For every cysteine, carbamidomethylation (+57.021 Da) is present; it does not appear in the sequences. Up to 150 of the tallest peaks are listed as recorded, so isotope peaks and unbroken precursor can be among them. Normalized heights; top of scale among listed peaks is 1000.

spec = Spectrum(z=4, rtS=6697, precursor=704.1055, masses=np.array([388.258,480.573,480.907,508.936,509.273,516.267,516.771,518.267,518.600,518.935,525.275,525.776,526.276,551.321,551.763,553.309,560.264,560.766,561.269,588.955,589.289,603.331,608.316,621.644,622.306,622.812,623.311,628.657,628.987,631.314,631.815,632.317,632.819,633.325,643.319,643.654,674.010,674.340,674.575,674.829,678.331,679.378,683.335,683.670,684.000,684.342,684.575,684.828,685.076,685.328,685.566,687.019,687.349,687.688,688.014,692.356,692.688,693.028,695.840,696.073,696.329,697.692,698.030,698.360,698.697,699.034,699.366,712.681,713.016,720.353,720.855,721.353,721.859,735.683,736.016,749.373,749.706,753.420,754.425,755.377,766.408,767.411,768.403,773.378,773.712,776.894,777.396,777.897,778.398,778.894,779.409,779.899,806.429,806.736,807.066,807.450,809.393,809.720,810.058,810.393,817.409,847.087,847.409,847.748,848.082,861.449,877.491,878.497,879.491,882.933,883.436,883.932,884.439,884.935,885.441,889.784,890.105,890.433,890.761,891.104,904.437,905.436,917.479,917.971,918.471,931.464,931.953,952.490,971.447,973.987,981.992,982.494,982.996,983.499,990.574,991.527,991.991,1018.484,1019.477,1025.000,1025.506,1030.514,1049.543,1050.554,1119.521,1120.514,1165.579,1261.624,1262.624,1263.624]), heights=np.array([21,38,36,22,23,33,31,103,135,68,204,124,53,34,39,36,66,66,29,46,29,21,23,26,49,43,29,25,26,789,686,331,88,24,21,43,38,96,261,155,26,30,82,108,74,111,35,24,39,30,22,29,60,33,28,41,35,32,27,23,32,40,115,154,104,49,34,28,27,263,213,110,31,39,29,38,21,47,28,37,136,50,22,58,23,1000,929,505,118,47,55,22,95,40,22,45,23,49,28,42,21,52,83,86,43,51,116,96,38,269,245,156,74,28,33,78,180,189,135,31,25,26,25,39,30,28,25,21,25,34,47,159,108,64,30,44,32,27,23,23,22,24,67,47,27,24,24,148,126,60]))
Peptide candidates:
  INSRAPNRASDEQIPDPWSQYLQK	90%
Elemental formula: C122H189N37O40 | Backbone bonds with an ion: 9 of 23 | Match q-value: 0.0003 | Taxon: Mus musculus | Neutral mass: 2812.393 Da
Peak labels: 388.258 y3, 480.573 b13+++, 480.907 b13+++ 13C, 516.267 y8-H2O++, 516.771 y8-H2O++ 13C, 518.267 b14+++, 518.600 b14+++ 13C, 518.935 b14+++ 13C2, 525.275 y8++, 525.776 y8++ 13C, 526.276 int. PNRAS, 551.321 y4, 588.955 b16+++, 589.289 b16+++ 13C, 622.306 y10-H2O++, 622.812 y10-H2O++ 13C, 623.311 y10-H2O++ 13C2, 631.314 y10++, 631.815 y10++ 13C, 632.317 y10++ 13C2, 632.819 y10++ 13C3, 679.378 y5, 683.335 b18+++, 683.670 b18+++ 13C, 684.000 b18+++ 13C2, 720.353 b13++, 720.855 b13++ 13C, 721.353 b13++ 13C2, 721.859 b13++ 13C3, 766.408 y6, 767.411 y6 13C, 776.894 b14++, 777.396 b14++ 13C, 777.897 b14++ 13C2, 778.398 b14++ 13C3, 809.393 b21+++, 809.720 b21+++ 13C, 810.058 b21+++ 13C2, 810.393 b21+++ 13C3, 847.087 b22+++, 882.933 b16++, 883.436 b16++ 13C, 883.932 b16++ 13C2, 884.439 b16++ 13C3, 931.464 b17++, 952.490 y7, 1049.543 y8, 1050.554 y8 13C, 1165.579 b11-NH3, 1261.624 y10, 1262.624 y10 13C, 1263.624 y10 13C2

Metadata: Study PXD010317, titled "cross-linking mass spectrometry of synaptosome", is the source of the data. The sample is from Mus musculus. Digestion of the proteins employed trypsin. The instrument was LTQ Orbitrap Elite, and the fragmentation method was CID.